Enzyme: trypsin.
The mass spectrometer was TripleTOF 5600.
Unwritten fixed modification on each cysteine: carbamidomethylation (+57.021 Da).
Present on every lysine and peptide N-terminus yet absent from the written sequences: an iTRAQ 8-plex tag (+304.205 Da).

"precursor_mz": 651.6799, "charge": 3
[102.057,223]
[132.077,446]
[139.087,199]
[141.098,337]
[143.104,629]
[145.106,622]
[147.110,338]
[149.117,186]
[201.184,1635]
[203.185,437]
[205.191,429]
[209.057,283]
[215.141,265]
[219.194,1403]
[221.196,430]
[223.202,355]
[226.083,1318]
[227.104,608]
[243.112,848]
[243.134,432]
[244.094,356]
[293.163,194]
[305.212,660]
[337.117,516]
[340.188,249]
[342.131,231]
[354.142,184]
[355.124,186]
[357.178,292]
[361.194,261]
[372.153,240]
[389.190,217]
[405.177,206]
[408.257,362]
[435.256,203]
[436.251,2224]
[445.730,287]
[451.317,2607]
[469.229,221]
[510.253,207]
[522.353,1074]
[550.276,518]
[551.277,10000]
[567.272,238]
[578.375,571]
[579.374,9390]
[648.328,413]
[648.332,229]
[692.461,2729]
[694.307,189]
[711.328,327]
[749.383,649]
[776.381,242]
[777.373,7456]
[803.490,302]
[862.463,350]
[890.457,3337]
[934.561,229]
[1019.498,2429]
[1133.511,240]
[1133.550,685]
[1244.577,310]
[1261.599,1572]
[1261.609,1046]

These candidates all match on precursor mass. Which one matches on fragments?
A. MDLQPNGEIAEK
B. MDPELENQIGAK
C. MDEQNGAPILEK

B.

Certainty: 99%
Peaks accounted for:
  551.277 b2
  579.374 y3
  777.373 b4
  890.457 b5
  692.461 y4
  451.317 y1
  1019.498 b6
  436.251 b1
  1261.599 b8
  226.083 internal-EN-H2O
  522.353 y2
  1133.550 b7
  305.212 tag ion
  749.383 a4
  227.104 internal-PE
  243.134 internal-EL
  408.257 a1
  244.094 internal-EN
  862.463 a5
  711.328 internal-PELENQ
  1244.577 b8-NH3
  803.490 y5-NH3
  357.178 internal-LEN
  340.188 internal-PEL
  372.153 internal-ENQ
  342.131 internal-DPE
  648.332 b3
  934.561 y6
  469.229 internal-PELE
  354.142 internal-ENQ-H2O